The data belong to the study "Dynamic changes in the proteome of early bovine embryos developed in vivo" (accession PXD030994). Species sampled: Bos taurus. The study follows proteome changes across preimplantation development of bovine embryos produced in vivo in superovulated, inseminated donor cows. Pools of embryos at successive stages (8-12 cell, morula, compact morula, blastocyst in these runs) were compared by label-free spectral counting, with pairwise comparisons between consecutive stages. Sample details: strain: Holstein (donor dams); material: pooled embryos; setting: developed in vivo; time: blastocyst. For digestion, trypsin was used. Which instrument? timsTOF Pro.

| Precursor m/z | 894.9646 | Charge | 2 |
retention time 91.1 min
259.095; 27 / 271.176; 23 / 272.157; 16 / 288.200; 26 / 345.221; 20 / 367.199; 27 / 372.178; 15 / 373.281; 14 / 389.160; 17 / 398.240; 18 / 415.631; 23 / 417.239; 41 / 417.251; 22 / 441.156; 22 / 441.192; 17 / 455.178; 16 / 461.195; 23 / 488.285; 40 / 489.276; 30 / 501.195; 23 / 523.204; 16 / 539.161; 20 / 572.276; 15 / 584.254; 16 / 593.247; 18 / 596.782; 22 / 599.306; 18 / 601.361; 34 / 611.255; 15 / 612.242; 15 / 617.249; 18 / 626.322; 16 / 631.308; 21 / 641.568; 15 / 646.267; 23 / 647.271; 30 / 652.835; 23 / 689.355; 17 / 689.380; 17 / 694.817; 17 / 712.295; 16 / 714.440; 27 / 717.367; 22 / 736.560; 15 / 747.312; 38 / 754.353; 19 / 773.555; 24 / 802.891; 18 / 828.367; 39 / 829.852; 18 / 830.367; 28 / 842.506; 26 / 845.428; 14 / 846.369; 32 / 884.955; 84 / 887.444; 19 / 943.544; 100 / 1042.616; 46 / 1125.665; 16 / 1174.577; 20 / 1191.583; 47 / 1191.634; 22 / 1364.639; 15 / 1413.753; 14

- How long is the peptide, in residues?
  Length: 16 residues.

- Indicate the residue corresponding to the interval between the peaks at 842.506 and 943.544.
  The gap equals 101.038 and corresponds to threonine (T), which has a residue mass of 101.048.

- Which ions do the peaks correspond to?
  288.200 = y2, 417.251 = y3, 488.285 = y4, 601.361 = y5, 714.440 = y6, 842.506 = y7, 943.544 = y8, 1042.616 = y9, 389.160 = b4, 646.267 = b6, 747.312 = b7, 846.369 = b8, 271.176 = y2-NH3, 1125.665 = y10-H2O, 828.367 = b8-H2O

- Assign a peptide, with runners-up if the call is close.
  TSEAEQTVTQILAELR
Reliability: 99%
Next best: none close

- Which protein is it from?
  Coiled-coil domain containing 186 (CCDC186, F1MFA7), residues 108 to 123.

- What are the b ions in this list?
  b4, b6, b7 and b8.